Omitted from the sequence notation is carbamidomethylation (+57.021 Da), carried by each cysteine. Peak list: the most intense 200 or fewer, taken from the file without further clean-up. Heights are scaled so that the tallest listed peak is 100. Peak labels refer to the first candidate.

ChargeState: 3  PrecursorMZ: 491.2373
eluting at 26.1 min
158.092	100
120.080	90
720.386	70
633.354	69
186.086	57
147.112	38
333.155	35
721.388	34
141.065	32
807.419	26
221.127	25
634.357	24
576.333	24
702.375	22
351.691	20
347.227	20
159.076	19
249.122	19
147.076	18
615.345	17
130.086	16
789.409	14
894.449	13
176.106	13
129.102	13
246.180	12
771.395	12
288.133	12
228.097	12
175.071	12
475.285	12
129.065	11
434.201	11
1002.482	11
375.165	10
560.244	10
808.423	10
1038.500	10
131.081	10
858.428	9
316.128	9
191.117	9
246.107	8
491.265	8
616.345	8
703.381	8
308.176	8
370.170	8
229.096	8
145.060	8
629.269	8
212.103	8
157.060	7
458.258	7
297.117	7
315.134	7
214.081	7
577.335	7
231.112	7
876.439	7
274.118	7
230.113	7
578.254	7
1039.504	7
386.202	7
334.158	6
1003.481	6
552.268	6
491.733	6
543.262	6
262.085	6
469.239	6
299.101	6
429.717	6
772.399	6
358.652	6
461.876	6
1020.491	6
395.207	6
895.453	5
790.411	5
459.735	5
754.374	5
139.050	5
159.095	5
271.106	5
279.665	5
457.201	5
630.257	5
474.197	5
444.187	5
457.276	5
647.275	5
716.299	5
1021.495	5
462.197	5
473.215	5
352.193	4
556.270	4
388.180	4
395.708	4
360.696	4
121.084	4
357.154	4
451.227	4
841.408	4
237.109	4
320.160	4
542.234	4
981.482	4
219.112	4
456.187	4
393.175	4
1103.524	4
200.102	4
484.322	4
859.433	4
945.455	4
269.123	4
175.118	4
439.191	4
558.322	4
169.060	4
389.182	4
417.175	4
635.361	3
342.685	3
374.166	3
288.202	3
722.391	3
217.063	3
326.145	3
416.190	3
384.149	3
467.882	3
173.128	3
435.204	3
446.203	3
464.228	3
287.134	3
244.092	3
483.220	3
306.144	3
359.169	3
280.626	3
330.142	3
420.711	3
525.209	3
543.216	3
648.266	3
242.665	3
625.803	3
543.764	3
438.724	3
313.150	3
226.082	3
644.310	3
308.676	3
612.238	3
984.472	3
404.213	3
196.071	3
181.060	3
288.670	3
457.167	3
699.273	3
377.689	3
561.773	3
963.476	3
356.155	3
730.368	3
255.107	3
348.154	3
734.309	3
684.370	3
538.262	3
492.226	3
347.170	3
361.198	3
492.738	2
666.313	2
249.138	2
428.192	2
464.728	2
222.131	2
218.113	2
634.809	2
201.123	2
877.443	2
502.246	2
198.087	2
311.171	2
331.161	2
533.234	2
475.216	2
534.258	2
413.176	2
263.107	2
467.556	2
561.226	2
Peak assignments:
mz,ion
147.112,y1
246.180,y2
347.227,y3
475.285,y4
576.333,y5
288.670,y5(2+)
633.354,y6
720.386,y7
360.696,y7(2+)
807.419,y8
404.213,y8(2+)
894.449,y9
981.482,y10
1038.500,y11
186.086,b2
333.155,b3
434.201,b4
578.254,b6
129.102,y1-H2O
130.086,y1-NH3
457.276,y4-H2O
458.258,y4-NH3
558.322,y5-H2O
279.665,y5-H2O(2+)
615.345,y6-H2O
308.176,y6-H2O(2+)
702.375,y7-H2O
351.691,y7-H2O(2+)
789.409,y8-H2O
395.207,y8-H2O(2+)
876.439,y9-H2O
438.724,y9-H2O(2+)
963.476,y10-H2O
1020.491,y11-H2O
634.809,y13-H2O(2+)
169.060,b2-NH3
316.128,b3-NH3
416.190,b4-H2O
417.175,b4-NH3
473.215,b5-H2O
474.197,b5-NH3
560.244,b6-H2O
561.226,b6-NH3
647.275,b7-H2O
734.309,b8-H2O
158.092,a2
131.081,TG-CO internal
141.065,TG-H2O internal
145.060,GS internal
147.076,SS-CO internal
157.060,SS-H2O internal
159.076,TG internal
173.128,TV-CO internal
175.071,SS internal
191.117,AF-CO internal
201.123,TV internal
212.103,TQ-H2O internal
219.112,AF internal
221.127,FT-CO internal
228.097,TGS-H2O internal
230.113,TQ internal
231.112,FT-H2O internal
246.107,TGS internal
249.122,FT internal
269.123,GTQ-H2O internal
287.134,GTQ internal
288.133,FTG-H2O internal
306.144,FTG internal
313.150,TQT-H2O internal
320.160,AFT internal
331.161,TQT internal
374.166,SGTQ internal
388.180,GTQT internal
393.175,FTGS internal
120.080,Imm-F
121.084,Imm-F M+1
159.095,a2 M+1
222.131,FT-CO internal M+1
308.676,y6-H2O(2+) M+1
334.158,b3 M+1
352.193,y7-H2O(2+) M+1
361.198,y7(2+) M+1
395.708,y8-H2O(2+) M+1
435.204,b4 M+1
577.335,y5 M+1
616.345,y6-H2O M+1
634.357,y6 M+1
635.361,y6 M+2
703.381,y7-H2O M+1
721.388,y7 M+1
722.391,y7 M+2
790.411,y8-H2O M+1
808.423,y8 M+1
877.443,y9-H2O M+1
895.453,y9 M+1
1021.495,y11-H2O M+1
1039.504,y11 M+1
Interpretation: NAFTGSSSSGTQTVK [99%]
Modified residues: none | Mass error: -3.4 ppm | Backbone bonds with an ion: 13 of 14 | Neutral mass: 1470.690 Da | Residues the ladder does not order: N1-A2

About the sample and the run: Species: Nitrososphaera viennensis EN76. Experimental condition: strain: EN76; material: membrane protein complex (ammonia monooxygenase band); treatment: DSSO cross-linking; medium: freshwater medium with ammonium chloride and pyruvate, continuous culture; extract: DDM membrane extract, BN-PAGE band 7. The proteins underwent trypsin digestion. Spectra were acquired by HCD fragmentation; the instrument was Q Exactive HF.